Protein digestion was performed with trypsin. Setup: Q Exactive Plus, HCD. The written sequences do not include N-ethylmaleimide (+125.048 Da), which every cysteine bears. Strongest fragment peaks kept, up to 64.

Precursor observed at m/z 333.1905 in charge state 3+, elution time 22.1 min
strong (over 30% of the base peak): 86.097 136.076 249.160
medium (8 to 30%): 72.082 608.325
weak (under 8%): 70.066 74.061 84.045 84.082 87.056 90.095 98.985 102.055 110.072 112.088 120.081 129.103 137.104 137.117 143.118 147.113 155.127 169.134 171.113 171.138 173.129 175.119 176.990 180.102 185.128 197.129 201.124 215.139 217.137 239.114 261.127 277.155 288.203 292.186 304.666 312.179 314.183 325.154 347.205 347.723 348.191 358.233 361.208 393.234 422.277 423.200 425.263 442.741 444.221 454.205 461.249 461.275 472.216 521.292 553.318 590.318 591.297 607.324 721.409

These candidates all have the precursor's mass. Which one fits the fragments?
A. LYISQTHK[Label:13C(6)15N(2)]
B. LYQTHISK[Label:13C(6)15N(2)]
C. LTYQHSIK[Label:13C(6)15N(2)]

Chosen: A (LYISQTHK[Label:13C(6)15N(2)]).

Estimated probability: 99%
Matched peaks:
155.127	y1+
292.186	y2+
393.234	y3+
521.292	y4+
608.325	y5+
304.666	y5++
721.409	y6+
361.208	y6++
442.741	y7++
277.155	b2+
137.117	y1-H2O+
590.318	y5-H2O+
591.297	y5-NH3+
249.160	a2+
173.129	internal IS-CO
201.124	internal IS
239.114	internal TH
454.205	internal SQTH
74.061	Imm-T
84.045	Imm-Q-NH3
86.097	Imm-L/I
110.072	Imm-H
136.076	Imm-Y